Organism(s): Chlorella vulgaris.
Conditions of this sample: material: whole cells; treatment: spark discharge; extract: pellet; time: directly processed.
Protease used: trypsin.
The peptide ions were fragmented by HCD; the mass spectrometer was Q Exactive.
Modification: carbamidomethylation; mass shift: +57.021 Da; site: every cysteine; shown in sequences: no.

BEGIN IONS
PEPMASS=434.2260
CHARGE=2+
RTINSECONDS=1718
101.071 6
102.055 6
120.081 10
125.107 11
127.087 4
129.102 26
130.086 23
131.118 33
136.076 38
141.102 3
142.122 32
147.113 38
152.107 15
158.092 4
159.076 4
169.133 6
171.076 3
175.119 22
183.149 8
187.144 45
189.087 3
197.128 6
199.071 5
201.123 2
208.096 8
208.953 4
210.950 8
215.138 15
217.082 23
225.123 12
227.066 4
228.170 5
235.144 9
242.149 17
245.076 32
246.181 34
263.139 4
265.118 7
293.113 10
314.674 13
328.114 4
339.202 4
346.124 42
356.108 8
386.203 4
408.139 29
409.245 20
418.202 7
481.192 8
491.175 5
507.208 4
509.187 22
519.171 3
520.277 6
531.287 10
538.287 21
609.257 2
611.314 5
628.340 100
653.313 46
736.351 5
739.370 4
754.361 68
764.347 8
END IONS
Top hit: LTDEYVK
Est. probability: 99%
Theoretical neutral mass: 866.4385 Da
Intensity explained: 51%
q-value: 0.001
Residues the ladder does not order: none
Fragment matches:
147.113: y1
246.181: y2
409.245: y3
538.287: y4
653.313: y5
754.361: y6
215.138: b2
129.102: y1-H2O
130.086: y1-NH3
228.170: y2-H2O
520.277: y4-H2O
736.351: y6-H2O
197.128: b2-H2O
187.144: a2
328.114: internal TDE-H2O
346.124: internal TDE
408.139: internal DEY
507.208: internal DEYV
509.187: internal TDEY
102.055: imm E
136.076: imm Y